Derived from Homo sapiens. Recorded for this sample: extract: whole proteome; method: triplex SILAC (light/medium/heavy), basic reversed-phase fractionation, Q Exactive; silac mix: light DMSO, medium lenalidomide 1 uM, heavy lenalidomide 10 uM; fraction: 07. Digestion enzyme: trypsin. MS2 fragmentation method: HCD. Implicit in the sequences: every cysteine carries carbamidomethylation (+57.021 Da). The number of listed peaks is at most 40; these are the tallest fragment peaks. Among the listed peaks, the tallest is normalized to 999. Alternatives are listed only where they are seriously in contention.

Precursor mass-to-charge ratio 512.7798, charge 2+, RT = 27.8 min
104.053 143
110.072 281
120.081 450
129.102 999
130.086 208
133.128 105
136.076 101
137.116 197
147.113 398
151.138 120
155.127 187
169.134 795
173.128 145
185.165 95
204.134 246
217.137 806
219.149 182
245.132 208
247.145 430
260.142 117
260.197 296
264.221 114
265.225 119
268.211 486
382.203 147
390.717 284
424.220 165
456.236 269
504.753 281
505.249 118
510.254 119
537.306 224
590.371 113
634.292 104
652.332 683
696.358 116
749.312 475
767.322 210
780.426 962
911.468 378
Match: LMKDLGYGK
Conf.: 0.99
Not ruled out: none close
Mods: none
Calculated mass: 1023.5423 Da
Precursor mass error: +2.7 ppm
Backbone bonds with an ion: 7 of 8
From protein: ATPase WRNIP1 (WRNIP1, Q96S55)
Observed mass: 1023.545 Da
Order not fixed by the main ion series: G6-Y7
What each peak is: y1+ +K (147.113); y2+ +G (204.134); y4+ +GY (424.220); y5+ +L (537.306); y6+ +D (652.332); y7+ +K (780.426); y7++ (390.717); y8+ +M (911.468); y8++ (456.236); b2+ +LM (245.132); y1-H2O+ (129.102); y1-NH3+ (130.086); y7-NH3++ (382.203); a2+ (217.137); MK internal (260.142); imm. M (104.053); imm. Y (136.076)